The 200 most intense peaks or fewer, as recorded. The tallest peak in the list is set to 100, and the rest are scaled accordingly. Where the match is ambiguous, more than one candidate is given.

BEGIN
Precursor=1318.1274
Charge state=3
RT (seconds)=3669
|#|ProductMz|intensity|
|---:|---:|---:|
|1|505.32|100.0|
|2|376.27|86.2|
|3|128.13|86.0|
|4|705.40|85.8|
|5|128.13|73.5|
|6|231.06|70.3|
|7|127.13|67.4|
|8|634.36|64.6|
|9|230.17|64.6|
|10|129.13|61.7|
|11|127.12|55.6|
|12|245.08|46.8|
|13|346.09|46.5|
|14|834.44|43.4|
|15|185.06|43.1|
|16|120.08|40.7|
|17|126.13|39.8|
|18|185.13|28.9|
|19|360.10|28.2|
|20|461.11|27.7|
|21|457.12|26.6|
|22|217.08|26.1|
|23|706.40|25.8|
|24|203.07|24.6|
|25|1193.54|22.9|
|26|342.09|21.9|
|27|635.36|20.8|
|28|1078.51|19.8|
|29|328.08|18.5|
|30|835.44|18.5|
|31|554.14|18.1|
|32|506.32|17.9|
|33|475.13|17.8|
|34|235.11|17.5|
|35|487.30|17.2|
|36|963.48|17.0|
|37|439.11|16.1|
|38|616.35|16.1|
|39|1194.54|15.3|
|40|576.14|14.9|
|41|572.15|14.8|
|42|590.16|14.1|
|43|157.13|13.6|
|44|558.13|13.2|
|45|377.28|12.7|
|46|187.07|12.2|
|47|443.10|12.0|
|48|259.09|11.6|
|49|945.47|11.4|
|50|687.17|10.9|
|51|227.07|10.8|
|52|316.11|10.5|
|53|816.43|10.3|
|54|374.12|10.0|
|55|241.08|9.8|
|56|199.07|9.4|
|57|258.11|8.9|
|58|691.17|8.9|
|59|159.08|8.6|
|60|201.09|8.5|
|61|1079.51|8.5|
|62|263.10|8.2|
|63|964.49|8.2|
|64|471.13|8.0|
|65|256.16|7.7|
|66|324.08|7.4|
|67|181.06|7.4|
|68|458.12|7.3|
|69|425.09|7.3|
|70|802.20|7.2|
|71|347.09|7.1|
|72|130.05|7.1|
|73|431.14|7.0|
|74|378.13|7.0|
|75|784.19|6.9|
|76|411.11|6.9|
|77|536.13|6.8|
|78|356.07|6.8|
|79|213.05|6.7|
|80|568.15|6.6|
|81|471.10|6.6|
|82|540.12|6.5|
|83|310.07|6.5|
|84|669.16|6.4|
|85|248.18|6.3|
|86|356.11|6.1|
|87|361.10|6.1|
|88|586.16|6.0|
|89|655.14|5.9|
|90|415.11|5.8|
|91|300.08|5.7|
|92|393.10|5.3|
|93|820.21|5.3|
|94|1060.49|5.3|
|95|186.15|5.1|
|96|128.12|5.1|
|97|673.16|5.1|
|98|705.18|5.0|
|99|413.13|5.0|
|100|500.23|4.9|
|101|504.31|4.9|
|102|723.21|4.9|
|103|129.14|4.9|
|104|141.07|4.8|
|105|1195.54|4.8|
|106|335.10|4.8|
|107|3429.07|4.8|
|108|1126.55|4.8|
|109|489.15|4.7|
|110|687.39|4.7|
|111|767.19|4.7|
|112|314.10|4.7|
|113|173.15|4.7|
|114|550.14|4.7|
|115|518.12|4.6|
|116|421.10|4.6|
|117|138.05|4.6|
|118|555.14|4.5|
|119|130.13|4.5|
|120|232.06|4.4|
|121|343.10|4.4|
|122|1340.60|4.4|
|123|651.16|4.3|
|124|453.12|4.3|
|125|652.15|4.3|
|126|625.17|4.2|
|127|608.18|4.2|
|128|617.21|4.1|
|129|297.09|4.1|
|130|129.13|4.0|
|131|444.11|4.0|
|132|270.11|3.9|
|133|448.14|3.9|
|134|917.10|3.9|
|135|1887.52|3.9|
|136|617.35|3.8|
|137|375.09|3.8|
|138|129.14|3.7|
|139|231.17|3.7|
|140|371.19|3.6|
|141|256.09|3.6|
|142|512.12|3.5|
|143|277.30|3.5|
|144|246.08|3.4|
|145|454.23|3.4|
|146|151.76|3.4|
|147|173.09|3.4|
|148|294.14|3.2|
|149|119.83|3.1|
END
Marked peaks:
376.27 → y1 +K[TMT6plex]
505.32 → y2 +E
634.36 → y3 +E
705.40 → y4 +A
834.44 → y5 +E
963.48 → y6 +E
1078.51 → y7 +D
1193.54 → y8 +D
1340.60 → y9 +F
185.13 → b2 +LA
256.16 → b3 +A
371.19 → b4 +D
500.23 → b5 +E
487.30 → y2-H2O
616.35 → y3-H2O
687.39 → y4-H2O
816.43 → y5-H2O
945.47 → y6-H2O
1060.49 → y7-H2O
157.13 → a2
258.11 → int AAD
316.11 → int ADE
342.09 → int DED-H2O
346.09 → int DDD
356.11 → int DEE-H2O
360.10 → int DED
374.12 → int DEE
378.13 → int DDF
431.14 → int ADED
461.11 → int DDDD
475.13 → int DEDD
489.15 → int DDEE
120.08 → immonium F
230.17 → intact tag
126.13 → reporter
127.12 → reporter
127.13 → reporter
128.12 → reporter
128.13 → reporter
128.13 → reporter
129.13 → reporter
129.13 → reporter
129.14 → reporter
129.14 → reporter
130.13 → reporter
231.17 → intact tag 13C
343.10 → int DED-H2O 13C
347.09 → int DDD 13C
361.10 → int DED 13C
377.28 → y1 13C
506.32 → y2 13C
617.35 → y3-H2O 13C
635.36 → y3 13C
706.40 → y4 13C
835.44 → y5 13C
964.49 → y6 13C
1079.51 → y7 13C
1194.54 → y8 13C
1195.54 → y8 13C2
Proposed sequence: LAADEDDDDDDEEDDDEDDDDDDFDDEEAEEK[TMT6plex]
Confidence: highly likely, 90%
Modifications: a TMT 6/10/11-plex tag on K32; Chemical formula: C150[13C]4H215N34[15N]O87; Monoisotopic mass: 3951.3580 Da; Precursor error: +0.6 ppm; Matched intensity: 64%; Cleavages seen: 13 of 31; Observed mass: 3951.360 Da; Order not fixed by the main ion series: L1-A2, D6-D23

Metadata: Source organism: Homo sapiens. Sample conditions: strain: HuCCT1; material: biliary tract cancer cells; extract: IMAC phosphopeptide enrichment. Peptides were produced with trypsin as the protease. MS used: Q Exactive.